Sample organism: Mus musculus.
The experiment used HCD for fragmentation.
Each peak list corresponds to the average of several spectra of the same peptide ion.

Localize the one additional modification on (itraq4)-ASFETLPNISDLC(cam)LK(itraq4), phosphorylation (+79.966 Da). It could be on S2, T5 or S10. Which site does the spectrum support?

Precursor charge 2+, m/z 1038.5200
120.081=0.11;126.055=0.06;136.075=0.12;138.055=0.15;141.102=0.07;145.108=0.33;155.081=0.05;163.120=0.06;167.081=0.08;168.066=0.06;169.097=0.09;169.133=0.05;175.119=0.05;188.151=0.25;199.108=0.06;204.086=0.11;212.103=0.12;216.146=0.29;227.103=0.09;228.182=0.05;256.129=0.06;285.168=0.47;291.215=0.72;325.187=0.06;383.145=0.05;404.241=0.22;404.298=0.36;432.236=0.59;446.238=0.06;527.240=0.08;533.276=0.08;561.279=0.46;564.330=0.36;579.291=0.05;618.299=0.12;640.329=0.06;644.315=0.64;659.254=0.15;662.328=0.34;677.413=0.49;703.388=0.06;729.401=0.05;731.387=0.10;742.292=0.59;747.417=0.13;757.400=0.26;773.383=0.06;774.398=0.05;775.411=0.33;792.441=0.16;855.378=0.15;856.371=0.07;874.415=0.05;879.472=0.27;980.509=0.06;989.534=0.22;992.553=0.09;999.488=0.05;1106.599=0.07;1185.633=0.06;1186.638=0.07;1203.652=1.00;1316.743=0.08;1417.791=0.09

The site is S2: (itraq4)-AS(ph)FETLPNISDLC(cam)LK(itraq4). The modification must be on S2, not on T5, to fit b2 at 383.145, b4 at 659.254 and y11 at 1417.791. Compatible with b4 at 659.254, y6 at 879.472 and y9 at 1203.652: S2. Not compatible: S10.

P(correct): 0.99
Ion assignments: 120.081 = Imm-F | 145.108 = cleaved tag | 188.151 = a1 | 212.103 = PN internal | 216.146 = b1 | 285.168 = b2-H3PO4 | 291.215 = y1 | 325.187 = LPN internal | 383.145 = b2 | 404.298 = y2 | 432.236 = b3-H3PO4 | 527.240 = PNISD internal | 561.279 = b4-H3PO4 | 564.330 = y3 | 640.329 = PNISDL internal | 659.254 = b4 | 662.328 = b5-H3PO4 | 677.413 = y4 | 742.292 = b5-H2O | 775.411 = b6-H3PO4 | 792.441 = y5 | 855.378 = b6-H2O | 856.371 = b6-H2O iso1 | 879.472 = y6 | 989.534 = precursor-H3PO4^2 | 992.553 = y7 | 1106.599 = y8 | 1185.633 = y9-H2O | 1186.638 = y9-H2O iso1 | 1203.652 = y9 | 1316.743 = y10 | 1417.791 = y11